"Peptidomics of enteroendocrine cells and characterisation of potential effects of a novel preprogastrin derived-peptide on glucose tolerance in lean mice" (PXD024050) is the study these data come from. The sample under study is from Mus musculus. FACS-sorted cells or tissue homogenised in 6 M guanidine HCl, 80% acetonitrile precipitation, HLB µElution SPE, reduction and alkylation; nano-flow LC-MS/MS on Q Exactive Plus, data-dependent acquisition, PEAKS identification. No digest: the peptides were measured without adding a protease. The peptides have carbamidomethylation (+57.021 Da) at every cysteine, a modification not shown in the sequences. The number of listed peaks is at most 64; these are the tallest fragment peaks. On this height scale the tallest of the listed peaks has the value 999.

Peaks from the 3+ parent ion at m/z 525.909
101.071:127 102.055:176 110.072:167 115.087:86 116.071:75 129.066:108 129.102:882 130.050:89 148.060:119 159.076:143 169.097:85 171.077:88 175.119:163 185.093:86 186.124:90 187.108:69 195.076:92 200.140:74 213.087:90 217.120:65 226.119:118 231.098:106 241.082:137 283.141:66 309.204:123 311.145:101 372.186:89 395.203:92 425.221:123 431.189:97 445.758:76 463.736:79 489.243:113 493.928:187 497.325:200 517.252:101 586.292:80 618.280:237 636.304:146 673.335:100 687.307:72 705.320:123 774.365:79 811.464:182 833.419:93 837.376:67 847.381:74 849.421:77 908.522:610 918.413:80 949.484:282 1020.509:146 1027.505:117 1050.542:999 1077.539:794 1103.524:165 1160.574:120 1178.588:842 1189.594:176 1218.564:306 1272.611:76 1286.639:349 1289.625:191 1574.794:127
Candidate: EEVDGKADGADAKAAE
Match confidence: high, 90%
PTMs: none; Chemical formula: C63H102N18O29; Calculated mass: 1574.7060 Da; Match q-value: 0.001; Source protein: Myosin-9 (Myh9, Q8VDD5); Position in protein: 1945-1960; Organism: Mus musculus; Residues the ladder does not order: E1-V3, G5-K6, D8-A15
Peak labels: 102.055 a1; 130.050 y1-H2O; 148.060 y1; 231.098 a2; 241.082 b2-H2O; 586.292 y6-H2O; 847.381 y9; 918.413 y10; 1103.524 y12; 1218.564 y13